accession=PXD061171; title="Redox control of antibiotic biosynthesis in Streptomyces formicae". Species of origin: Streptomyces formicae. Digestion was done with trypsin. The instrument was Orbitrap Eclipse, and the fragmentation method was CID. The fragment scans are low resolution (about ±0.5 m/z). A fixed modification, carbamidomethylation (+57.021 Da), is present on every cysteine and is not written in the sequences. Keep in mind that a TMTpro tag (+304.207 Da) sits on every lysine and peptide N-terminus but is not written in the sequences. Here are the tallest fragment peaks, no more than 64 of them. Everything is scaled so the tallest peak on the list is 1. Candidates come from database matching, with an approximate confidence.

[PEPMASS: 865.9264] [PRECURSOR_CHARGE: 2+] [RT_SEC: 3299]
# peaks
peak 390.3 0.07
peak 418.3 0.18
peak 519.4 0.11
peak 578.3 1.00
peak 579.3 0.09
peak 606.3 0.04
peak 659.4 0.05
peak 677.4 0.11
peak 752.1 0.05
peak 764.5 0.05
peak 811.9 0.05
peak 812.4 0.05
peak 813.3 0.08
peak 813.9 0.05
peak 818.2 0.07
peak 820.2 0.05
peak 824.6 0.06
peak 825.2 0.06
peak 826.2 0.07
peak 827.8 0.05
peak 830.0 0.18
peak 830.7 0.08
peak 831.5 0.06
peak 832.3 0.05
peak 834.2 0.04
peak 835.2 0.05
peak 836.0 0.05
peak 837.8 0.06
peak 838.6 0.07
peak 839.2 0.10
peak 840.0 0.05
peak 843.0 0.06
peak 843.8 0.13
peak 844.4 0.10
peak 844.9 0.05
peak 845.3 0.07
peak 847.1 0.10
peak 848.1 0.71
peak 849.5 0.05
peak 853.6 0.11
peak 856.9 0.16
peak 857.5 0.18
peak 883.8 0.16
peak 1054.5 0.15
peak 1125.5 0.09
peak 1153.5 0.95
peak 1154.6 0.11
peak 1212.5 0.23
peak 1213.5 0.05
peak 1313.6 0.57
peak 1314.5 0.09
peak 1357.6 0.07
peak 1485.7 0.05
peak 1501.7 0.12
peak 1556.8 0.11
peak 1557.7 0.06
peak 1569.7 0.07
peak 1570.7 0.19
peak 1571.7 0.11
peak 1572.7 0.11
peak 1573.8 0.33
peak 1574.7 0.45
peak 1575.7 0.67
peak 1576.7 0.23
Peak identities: 390.3 is a1, 418.3 is b1, 519.4 is b2, 578.3 is y5, 579.3 is y5 13C, 606.3 is b3, 659.4 is b4-H2O, 677.4 is b4, 764.5 is b5, 856.9 is precursor-H2O^2, 1054.5 is y9, 1125.5 is y10, 1153.5 is b8, 1154.6 is b8 13C, 1212.5 is y11, 1213.5 is y11 13C, 1313.6 is y12, 1314.5 is y12 13C, 1357.6 is b10, 1485.7 is b11, 1556.8 is b12, 1557.7 is b12 13C
Top hit: LTSASNCDGFQAR (firm)
Calculated mass: 1729.8378 Da; Mass error: +0.2 ppm; Intensity explained: 45%; Cleavages seen: 9 of 12; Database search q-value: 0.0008; Neutral mass: 1729.838 Da